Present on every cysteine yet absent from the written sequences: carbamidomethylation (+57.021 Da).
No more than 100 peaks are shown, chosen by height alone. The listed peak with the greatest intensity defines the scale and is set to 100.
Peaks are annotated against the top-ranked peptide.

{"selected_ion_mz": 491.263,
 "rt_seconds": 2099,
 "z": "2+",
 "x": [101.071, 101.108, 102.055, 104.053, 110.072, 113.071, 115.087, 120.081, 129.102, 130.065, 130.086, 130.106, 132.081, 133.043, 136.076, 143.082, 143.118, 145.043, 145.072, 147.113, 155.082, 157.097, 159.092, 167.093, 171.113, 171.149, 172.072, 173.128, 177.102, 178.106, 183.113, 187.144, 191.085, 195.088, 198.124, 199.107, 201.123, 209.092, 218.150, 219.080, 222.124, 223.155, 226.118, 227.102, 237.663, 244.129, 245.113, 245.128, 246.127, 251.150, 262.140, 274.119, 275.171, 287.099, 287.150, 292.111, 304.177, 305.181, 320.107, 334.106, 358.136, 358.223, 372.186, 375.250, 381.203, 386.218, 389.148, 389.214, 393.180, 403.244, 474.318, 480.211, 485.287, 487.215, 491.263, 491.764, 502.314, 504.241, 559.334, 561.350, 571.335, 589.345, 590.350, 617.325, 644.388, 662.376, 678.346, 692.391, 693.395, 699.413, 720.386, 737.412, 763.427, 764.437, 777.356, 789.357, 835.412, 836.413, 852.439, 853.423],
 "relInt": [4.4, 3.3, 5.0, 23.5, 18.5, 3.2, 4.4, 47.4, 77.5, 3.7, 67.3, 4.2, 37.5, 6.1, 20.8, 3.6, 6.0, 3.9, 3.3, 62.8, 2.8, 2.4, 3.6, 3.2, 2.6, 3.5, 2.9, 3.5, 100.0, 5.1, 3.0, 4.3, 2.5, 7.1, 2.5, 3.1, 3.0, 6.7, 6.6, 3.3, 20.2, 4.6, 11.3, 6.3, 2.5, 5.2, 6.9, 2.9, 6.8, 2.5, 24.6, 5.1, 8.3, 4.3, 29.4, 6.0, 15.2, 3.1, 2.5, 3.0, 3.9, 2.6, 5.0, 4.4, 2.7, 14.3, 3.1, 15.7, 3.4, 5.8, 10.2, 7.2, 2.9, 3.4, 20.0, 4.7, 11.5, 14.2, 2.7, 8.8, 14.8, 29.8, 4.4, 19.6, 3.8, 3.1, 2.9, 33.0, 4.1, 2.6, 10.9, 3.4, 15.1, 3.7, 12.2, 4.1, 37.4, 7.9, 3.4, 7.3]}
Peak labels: 101.108 [imm K] | 104.053 [imm M] | 120.081 [imm F] | 129.102 [y(1)-H2O] | 130.086 [y(1)-NH3] | 130.106 [y(1)-H2O isotope] | 147.113 [y(1)] | 244.129 [y(2)-H2O] | 245.113 [y(2)-NH3] | 262.140 [y(2)] | 287.150 [b(2)-NH3] | 304.177 [b(2)] | 305.181 [b(2) isotope] | 334.106 [SMD internal] | 375.250 [a(3)] | 386.218 [b(3)-NH3] | 393.180 [y(3)] | 403.244 [b(3)] | 474.318 [a(4)] | 480.211 [y(4)] | 485.287 [b(4)-NH3] | 491.263 [prec 2+] | 491.764 [prec 2+ isotope] | 502.314 [b(4)] | 561.350 [a(5)] | 571.335 [b(5)-H2O] | 589.345 [b(5)] | 590.350 [b(5) isotope] | 678.346 [y(6)] | 692.391 [a(6)] | 693.395 [a(6) isotope] | 720.386 [b(6)] | 835.412 [b(7)] | 836.413 [b(7) isotope]
Proposed sequence: FRVVSMDK (very high)
Formula: C43H72N12O12S
Monoisotopic mass: 980.5113 Da
Bond coverage: 6 of 7
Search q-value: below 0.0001
Precursor neutral mass: 980.511 Da

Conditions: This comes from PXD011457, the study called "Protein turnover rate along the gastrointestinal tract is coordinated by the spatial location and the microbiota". Origin (species): Mus musculus. The sample: fraction: SAX fraction pH 11. Proteolysis was carried out with trypsin. Fragmentation technique: HCD.